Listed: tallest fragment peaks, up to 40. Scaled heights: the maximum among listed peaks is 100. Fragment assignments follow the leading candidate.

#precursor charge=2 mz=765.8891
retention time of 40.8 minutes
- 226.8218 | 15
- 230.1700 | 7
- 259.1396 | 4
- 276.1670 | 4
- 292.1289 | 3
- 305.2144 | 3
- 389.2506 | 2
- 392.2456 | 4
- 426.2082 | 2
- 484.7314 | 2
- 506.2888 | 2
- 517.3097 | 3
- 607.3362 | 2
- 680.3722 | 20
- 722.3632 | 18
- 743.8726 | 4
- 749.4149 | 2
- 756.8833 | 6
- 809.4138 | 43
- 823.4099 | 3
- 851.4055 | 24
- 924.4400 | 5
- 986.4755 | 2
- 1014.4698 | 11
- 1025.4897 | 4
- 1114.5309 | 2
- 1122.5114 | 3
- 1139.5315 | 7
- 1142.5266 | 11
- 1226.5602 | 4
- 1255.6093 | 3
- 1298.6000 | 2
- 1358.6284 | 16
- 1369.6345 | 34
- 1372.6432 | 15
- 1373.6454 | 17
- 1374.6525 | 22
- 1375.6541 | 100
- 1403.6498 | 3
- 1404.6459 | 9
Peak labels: 809.4138 -> y6; 851.4055 -> b5; 680.3722 -> y5; 722.3632 -> b4; 1014.4698 -> b6; 1142.5266 -> b7; 1139.5315 -> y9; 756.8833 -> parent-H2O^2+; 924.4400 -> y7; 1025.4897 -> y8; 259.1396 -> y2-NH3; 392.2456 -> b1; 276.1670 -> y2; 1255.6093 -> b8; 823.4099 -> a5; 305.2144 -> intact tag; 1122.5114 -> y9-NH3; 517.3097 -> y4; 389.2506 -> y3; 506.2888 -> b2; 1114.5309 -> a7; 607.3362 -> b3; 986.4755 -> a6
Ranked matches:
#1 (tmtpro)-SNTDEYQITR 99%
Modifications: a TMTpro tag on the N-terminus | Cleavages seen: 8 of 9 | Protein: Uncharacterized protein (Bd3757, Q6MH08) | Location: 40-49 | Species: Bdellovibrio bacteriovorus | Measured neutral mass: 1529.764 Da

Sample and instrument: Source organism: Bdellovibrio bacteriovorus HD100. Cleavage enzyme: trypsin. Acquisition instrument: Orbitrap Fusion Lumos.